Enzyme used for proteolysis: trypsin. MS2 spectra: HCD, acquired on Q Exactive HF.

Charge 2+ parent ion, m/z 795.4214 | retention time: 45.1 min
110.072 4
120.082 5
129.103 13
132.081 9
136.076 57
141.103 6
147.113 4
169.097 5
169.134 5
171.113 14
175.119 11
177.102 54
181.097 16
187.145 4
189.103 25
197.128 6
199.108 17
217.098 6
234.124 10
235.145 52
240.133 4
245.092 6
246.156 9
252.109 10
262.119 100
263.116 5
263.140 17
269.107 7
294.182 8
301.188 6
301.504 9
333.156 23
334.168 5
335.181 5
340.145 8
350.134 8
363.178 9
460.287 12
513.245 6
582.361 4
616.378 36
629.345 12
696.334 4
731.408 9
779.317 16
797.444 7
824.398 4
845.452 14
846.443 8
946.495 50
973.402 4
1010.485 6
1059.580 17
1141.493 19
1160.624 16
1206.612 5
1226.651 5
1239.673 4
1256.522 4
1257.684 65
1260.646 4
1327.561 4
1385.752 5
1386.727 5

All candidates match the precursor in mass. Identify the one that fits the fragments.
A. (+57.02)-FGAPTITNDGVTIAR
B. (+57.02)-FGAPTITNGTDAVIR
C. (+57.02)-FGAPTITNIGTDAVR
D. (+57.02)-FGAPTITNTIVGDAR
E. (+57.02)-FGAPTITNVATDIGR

A, which is (+57.02)-FGAPTITNDGVTIAR.

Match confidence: 0.85
Peaks accounted for: 175.119 y1 +R, 246.156 y2 +A, 460.287 y4 +TI, 616.378 y6 +GV, 731.408 y7 +D, 845.452 y8 +N, 946.495 y9 +T, 1059.580 y10 +I, 1160.624 y11 +T, 1257.684 y12 +P, 629.345 y12^2+, 1385.752 y14 +GA, 262.119 b2 +(+57.02)-FG, 333.156 b3 +A, 1239.673 y12-H2O, 513.245 b5-H2O, 177.102 a1, 234.124 a2, 141.103 int. AP-CO, 169.097 int. AP, 171.113 int. PT-CO, 181.097 int. PT-H2O, 199.108 int. PT, 120.082 imm(F)